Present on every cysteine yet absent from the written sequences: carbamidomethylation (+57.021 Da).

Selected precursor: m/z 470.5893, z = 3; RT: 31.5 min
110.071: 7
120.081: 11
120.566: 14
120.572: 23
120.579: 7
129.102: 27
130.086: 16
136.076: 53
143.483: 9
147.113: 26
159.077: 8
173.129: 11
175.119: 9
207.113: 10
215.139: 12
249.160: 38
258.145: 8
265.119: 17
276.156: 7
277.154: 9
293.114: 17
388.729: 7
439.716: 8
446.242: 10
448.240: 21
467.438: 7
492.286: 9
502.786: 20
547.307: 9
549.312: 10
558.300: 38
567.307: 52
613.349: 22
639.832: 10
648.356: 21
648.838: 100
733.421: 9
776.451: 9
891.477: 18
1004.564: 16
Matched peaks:
147.11: y1
276.16: y2
448.24: y4
547.31: y5
648.36: y6
776.45: y7
388.73: y7++
891.48: y8
446.24: y8++
1004.56: y9
502.79: y9++
567.31: y10++
648.84: y11++
277.15: b2
129.10: y1-H2O
130.09: y1-NH3
258.15: y2-H2O
558.30: y10-H2O++
639.83: y11-H2O++
249.16: a2
265.12: internal YE-CO
293.11: internal YE
136.08: Imm-Y
Peptide matches:
1) IYELDKTVTAEK [almost certain]
Mods: none
Theoretical neutral mass: 1408.7450 Da
Bonds covered: 10 of 11
Observed mass: 1408.746 Da
Order taken from the database: T9-A10

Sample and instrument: Proteolysis: trypsin. The measurements were made on Orbitrap Ascend.